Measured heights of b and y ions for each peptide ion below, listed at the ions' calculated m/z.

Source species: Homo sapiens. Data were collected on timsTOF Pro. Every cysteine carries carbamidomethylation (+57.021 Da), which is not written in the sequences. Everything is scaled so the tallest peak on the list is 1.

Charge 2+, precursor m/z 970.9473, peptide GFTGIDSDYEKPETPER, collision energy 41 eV
[363.17:0.885] = b4
[401.21:0.423] = y3
[476.25:0.461] = b5
[502.26:0.904] = y4
[591.28:0.923] = b6
[728.36:0.769] = y6
[793.34:0.173] = b8
[856.45:0.461] = y7
[956.40:1.000] = b9
[985.49:0.365] = y8
[1085.44:0.654] = b10
[1148.56:0.961] = y9
[1213.54:0.808] = b11
[1263.59:0.961] = y10
[1350.62:0.808] = y11
[1465.64:0.173] = y12
[1635.75:0.385] = y14

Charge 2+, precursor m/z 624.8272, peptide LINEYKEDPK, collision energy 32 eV
[244.17:1.000] = y2
[616.33:0.143] = y5
[633.32:0.381] = b5
[779.39:0.143] = y6
[1005.49:0.651] = b8
[1022.48:0.460] = y8

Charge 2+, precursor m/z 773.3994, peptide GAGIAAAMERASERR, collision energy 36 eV
[331.22:0.489] = y2
[460.26:1.000] = y3
[618.33:0.567] = y5
[772.37:0.511] = b9
[774.43:0.411] = y6
[1215.58:0.355] = b13
[1371.68:0.411] = b14

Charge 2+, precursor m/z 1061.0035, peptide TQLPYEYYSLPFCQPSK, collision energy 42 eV
[440.25:1.000] = b4
[603.31:0.896] = b5
[732.36:0.688] = b6
[863.41:0.875] = y7
[976.49:0.479] = y8
[1063.52:0.750] = y9
[1389.65:0.500] = y11
[1681.76:0.500] = y13

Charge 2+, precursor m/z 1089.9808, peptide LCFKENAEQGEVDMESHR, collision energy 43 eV
[399.21:0.981] = y3
[528.25:0.808] = y4
[659.29:1.000] = y5
[992.45:0.769] = b8
[1059.45:0.365] = y9
[1306.57:0.827] = b11
[1520.67:0.981] = b13

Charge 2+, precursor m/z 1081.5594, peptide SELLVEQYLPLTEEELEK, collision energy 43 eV
[443.25:0.554] = b4
[542.32:0.554] = b5
[647.32:0.138] = y5
[877.41:0.169] = y7
[962.48:0.185] = b8
[1087.55:0.569] = y9
[1200.64:0.354] = y10
[1363.70:1.000] = y11
[1620.80:0.446] = y13

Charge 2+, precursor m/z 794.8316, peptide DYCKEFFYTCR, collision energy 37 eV
[436.20:0.408] = y3
[439.13:0.454] = b3
[567.22:0.408] = b4
[599.26:1.000] = y4
[696.27:0.546] = b5
[746.33:0.400] = y5
[843.33:0.223] = b6
[893.40:0.354] = y6
[990.40:0.269] = b7
[1022.44:0.069] = y7
[1150.54:0.300] = y8
[1310.57:0.069] = y9

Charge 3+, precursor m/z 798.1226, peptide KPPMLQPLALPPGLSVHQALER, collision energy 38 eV
[304.16:0.305] = y2
[323.21:0.038] = b3
[377.20:0.292] = y6++
[396.73:0.114] = b7++
[417.25:0.131] = y3
[426.74:0.581] = y7++
[470.25:0.203] = y8++
[488.28:0.131] = y4
[488.79:0.305] = b9++
[526.80:0.216] = y9++
[545.33:0.203] = b10++
[555.31:0.407] = y10++
[567.33:0.212] = b5
[603.83:0.220] = y11++
[652.36:1.000] = y12++
[695.39:0.110] = b6
[753.40:0.114] = y6
[820.48:0.313] = b16++
[849.49:0.140] = y16++
[852.47:0.208] = y7
[889.01:0.203] = b17++
[905.53:0.148] = b8
[939.50:0.081] = y8
[976.56:0.246] = b9
[1052.58:0.085] = y9
[1084.11:0.106] = y20++
[1089.65:0.153] = b10
[1109.61:0.144] = y10
[1109.62:0.093] = b21++
[1132.63:0.182] = y21++
[1206.66:0.199] = y11
[1303.71:0.157] = y12
[1416.80:0.038] = y13
[1453.86:0.038] = b14